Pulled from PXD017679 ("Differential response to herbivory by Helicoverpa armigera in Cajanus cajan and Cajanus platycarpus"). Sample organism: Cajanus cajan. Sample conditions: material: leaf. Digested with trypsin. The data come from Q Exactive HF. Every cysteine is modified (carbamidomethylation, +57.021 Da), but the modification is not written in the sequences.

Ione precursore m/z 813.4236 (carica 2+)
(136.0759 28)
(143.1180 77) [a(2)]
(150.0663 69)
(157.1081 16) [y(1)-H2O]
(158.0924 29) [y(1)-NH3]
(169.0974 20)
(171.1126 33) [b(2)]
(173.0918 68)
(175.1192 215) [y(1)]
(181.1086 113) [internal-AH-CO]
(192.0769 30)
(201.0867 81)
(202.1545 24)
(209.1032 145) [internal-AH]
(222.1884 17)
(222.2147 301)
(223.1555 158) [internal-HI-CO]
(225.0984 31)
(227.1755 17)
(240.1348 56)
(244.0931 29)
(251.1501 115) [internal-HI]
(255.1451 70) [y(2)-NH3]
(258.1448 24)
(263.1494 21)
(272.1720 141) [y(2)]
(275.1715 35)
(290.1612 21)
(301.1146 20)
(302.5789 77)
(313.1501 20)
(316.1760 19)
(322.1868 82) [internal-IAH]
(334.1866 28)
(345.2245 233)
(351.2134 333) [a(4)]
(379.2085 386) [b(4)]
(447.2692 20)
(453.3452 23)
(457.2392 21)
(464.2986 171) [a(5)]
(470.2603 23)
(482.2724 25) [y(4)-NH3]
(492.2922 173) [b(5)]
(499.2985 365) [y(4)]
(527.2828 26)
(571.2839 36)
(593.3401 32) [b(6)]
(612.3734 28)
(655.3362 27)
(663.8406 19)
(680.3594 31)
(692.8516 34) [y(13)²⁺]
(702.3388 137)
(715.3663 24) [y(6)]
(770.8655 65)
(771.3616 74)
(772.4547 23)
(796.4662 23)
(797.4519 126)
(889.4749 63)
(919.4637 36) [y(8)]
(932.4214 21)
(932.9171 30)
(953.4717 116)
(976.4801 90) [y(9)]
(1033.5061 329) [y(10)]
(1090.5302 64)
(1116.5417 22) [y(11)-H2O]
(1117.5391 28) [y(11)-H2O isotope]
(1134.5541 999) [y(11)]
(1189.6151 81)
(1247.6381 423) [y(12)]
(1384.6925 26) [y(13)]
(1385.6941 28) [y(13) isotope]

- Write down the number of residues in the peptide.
  Its length is 16 residues.

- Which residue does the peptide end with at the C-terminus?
  Arginine (R)

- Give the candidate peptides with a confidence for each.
  GIAHITGGGFTDNIPR
Probability: 0.99

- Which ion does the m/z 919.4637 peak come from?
  The m/z 919.4637 peak is y(8), meaning the last 8 residues (GFTDNIPR), charge 1+.

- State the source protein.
  phosphoribosylformylglycinamidine cyclo-ligase (KK1_024220, A0A151TLF4), residues 288 to 303.

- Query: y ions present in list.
  y1, y2, y4, y6, y8, y9, y10, y11, y12 and y13.